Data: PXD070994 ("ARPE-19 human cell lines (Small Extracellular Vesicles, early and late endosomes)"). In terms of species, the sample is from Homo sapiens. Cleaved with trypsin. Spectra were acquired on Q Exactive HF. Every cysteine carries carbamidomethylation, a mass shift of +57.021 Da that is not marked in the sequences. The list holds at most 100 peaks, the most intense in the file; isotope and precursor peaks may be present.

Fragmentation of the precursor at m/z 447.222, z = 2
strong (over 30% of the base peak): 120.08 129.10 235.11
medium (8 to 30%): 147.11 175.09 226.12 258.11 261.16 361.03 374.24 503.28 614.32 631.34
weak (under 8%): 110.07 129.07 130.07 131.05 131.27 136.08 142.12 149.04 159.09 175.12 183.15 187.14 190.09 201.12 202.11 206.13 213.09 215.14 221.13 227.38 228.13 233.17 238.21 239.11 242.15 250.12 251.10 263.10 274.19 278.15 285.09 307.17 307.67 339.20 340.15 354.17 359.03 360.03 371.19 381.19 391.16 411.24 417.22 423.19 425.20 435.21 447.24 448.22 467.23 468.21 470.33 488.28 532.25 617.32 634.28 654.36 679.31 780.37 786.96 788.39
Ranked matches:
#1 DFQELNK [strong, 95%]
Explained intensity: 63% | Cleavages seen: 5 of 6 | From protein: N-acetylglucosamine-1-phosphotransferase subunits alpha/beta (GNPTAB, Q3T906) | Protein's organism: Homo sapiens | Neutral mass: 892.429 Da | Residues the ladder does not order: D1-F2
Ions assigned:
120.08  imm(F)
129.10  y_1-H2O
147.11  y_1
228.13  int LN
235.11  a_2
258.11  int QE
261.16  y_2
263.10  b_2
307.17  y_5-H2O^2
307.67  y_5-H2O^2+i
371.19  int QEL
374.24  y_3
381.19  y_6-NH3^2
391.16  b_3
503.28  y_4
614.32  y_5-NH3
631.34  y_5